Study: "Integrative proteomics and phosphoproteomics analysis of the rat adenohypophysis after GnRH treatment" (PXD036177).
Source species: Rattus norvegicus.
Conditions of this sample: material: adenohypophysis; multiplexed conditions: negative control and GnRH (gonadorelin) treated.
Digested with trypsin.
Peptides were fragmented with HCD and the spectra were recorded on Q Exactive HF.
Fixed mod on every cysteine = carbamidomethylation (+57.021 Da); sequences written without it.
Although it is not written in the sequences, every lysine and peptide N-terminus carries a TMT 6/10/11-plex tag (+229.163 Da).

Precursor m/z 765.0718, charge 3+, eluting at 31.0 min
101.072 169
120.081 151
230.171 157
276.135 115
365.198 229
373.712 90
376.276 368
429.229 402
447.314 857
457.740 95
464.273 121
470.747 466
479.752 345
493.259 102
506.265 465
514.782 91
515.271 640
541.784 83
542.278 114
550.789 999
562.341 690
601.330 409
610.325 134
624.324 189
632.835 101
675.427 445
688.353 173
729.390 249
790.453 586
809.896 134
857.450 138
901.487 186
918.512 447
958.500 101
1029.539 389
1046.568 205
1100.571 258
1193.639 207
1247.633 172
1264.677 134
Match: AYHQQTAAFQQDLDAK
Chance of being right: 99%
Mods: only the fixed ones
Chemical formula: C96[13C]8H159N25[15N]2O31
Theoretical neutral mass: 2292.1904 Da
Precursor mass error: +1.4 ppm
Intensity explained: 95%
Bonds covered: 14 of 15
Precursor neutral mass: 2292.194 Da
Order not shown by the fragments: A1-Y2
Peak identities: 376.276 is y1, 447.314 is y2, 562.341 is y3, 675.427 is y4, 790.453 is y5, 918.512 is y6, 1046.568 is y7, 1193.639 is y8, 1264.677 is y9, 464.273 is b2, 601.330 is b3, 729.390 is b4, 365.198 is b4(2+), 857.450 is b5, 429.229 is b5(2+), 958.500 is b6, 479.752 is b6(2+), 1029.539 is b7, 515.271 is b7(2+), 1100.571 is b8, 550.789 is b8(2+), 1247.633 is b9, 624.324 is b9(2+), 688.353 is b10(2+), 809.896 is b12(2+), 901.487 is y6-17, 514.782 is y7-18(2+), 470.747 is b6-18(2+), 506.265 is b7-18(2+), 541.784 is b8-18(2+), 542.278 is b8-17(2+), 276.135 is FQ internal, 101.072 is Imm-Q, 120.081 is Imm-F, 230.171 is cleaved tag